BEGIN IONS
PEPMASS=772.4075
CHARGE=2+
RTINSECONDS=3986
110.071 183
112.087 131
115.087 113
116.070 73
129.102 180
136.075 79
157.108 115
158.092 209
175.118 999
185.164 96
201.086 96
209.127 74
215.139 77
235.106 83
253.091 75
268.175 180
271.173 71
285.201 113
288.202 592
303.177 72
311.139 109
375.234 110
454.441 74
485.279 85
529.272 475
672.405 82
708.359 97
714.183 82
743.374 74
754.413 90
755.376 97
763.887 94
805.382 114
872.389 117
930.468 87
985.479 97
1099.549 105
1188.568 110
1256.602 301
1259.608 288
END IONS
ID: KRAEEEELAAELR
Match probability: 0.99
Modified residues: none; Molecular formula: C64H110N20O24; Calculated monoisotopic mass: 1542.8002 Da; Explained intensity: 59%; Backbone bonds with an ion: 9 of 12; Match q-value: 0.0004; Protein: Uncharacterized protein (CHLRE_11g482001v5, A0A2K3D8S7); Organism: Chlamydomonas reinhardtii; Neutral mass: 1542.800 Da; Order not shown by the fragments: A9-E11
Fragment ions: 112.087 is Imm-R-NH3 | 157.108 is y1-H2O | 158.092 is y1-NH3 | 175.118 is y1 | 201.086 is internal AE | 268.175 is b2-NH3 | 271.173 is y2-NH3 | 285.201 is b2 | 288.202 is y2 | 485.279 is b4 | 672.405 is y6 | 708.359 is y12²⁺ | 743.374 is b6 | 763.887 is p-NH3²⁺ | 985.479 is b8 | 1188.568 is y10 | 1256.602 is b11 | 1259.608 is y11

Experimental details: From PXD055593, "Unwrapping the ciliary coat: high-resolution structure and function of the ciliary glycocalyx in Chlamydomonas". This one is from Chlamydomonas reinhardtii. Sample conditions: strain: M32; genotype: wild type; material: isolated cilia. The protease used was trypsin. The instrument in this experiment was Q Exactive HF; ions were fragmented by HCD.